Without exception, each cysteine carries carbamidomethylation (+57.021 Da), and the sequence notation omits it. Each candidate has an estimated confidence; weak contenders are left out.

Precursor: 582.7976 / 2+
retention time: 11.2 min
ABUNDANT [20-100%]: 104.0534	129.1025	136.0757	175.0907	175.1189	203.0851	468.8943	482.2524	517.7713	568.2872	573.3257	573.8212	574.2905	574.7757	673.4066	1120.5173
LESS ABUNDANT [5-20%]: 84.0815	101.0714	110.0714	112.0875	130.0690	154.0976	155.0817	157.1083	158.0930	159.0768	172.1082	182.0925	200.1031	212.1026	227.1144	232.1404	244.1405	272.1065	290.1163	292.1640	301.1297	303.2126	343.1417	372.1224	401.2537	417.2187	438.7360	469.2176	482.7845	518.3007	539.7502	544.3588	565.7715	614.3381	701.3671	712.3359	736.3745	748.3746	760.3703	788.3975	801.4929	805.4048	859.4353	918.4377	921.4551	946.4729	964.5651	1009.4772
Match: SRGQGYVGGQR, probability 99%
PTMs: none; Formula: C47H77N19O16; Monoisotopic mass: 1163.5796 Da; Mass error: +0.9 ppm; Intensity explained: 24%; Source protein: Heterogeneous nuclear ribonucleoprotein U-like protein 2 (HNRNPUL2, Q1KMD3); Precursor neutral mass: 1163.581 Da
Peak assignments: 574.2905 parent-17^2 | 175.1189 y_1 | 136.0757 Imm-Y | 112.0875 Imm-R-17 | 921.4551 y_9 | 227.1144 b_2-17 | 469.2176 b_5-17 | 101.0714 Imm-Q | 736.3745 y_7 | 417.2187 y_4 | 158.0930 y_1-17 | 748.3746 b_7 | 244.1405 b_2 | 157.1083 y_1-18

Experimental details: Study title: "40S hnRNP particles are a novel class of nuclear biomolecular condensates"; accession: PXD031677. Origin (species): Homo sapiens. The study purifies native 40S hnRNP particles from human cells and defines their protein composition by label-free quantitative mass spectrometry. It also analyses the hnRNP C-3xFLAG interactome by immunoprecipitation with and without RNase A treatment. Digestion of the proteins employed trypsin.